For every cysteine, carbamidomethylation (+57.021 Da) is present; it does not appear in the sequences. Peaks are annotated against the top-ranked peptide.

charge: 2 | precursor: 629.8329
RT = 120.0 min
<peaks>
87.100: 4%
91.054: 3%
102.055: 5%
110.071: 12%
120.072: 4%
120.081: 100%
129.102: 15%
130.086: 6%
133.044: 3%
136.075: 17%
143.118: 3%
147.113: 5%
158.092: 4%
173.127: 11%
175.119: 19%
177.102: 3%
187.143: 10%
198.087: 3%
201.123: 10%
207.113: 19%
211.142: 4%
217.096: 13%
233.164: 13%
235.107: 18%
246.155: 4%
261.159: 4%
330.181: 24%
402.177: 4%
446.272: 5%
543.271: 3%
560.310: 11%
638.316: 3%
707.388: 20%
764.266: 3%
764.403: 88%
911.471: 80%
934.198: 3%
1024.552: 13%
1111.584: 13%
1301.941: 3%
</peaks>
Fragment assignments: {"120.081": "immonium F", "764.403": "y_7+", "911.471": "y_8+", "330.181": "b_3-H2O+", "707.388": "y_6+", "207.113": "a_2+", "175.119": "y_1+", "235.107": "b_2+", "1024.552": "y_9+", "1111.584": "y_10+", "217.096": "b_2-H2O+", "233.164": "internal LF-CO", "560.310": "y_5+", "173.127": "internal SL-CO", "201.123": "internal SL", "446.272": "y_4+", "261.159": "internal LF", "246.155": "y_2+", "158.092": "y_1-NH3+"}
Candidates, best first: {"FSLFGFNTVAR": 0.99}
PTMs: none | Theoretical neutral mass: 1257.6506 Da | Error: +0.5 ppm | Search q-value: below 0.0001 | Protein: SH3BP2 (MEDL_64307, A0A8S3V4Z8) | Species: Mytilus edulis

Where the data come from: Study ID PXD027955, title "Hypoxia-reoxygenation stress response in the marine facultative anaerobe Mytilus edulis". The material is from Mytilus edulis. Conditions of this sample: material: digestive gland mitochondria; extract: phosphoprotein enrichment; treatment: hypoxia-reoxygenation (10 min anoxia, 15 min reoxygenation). For digestion, trypsin was used. Acquired on Q Exactive.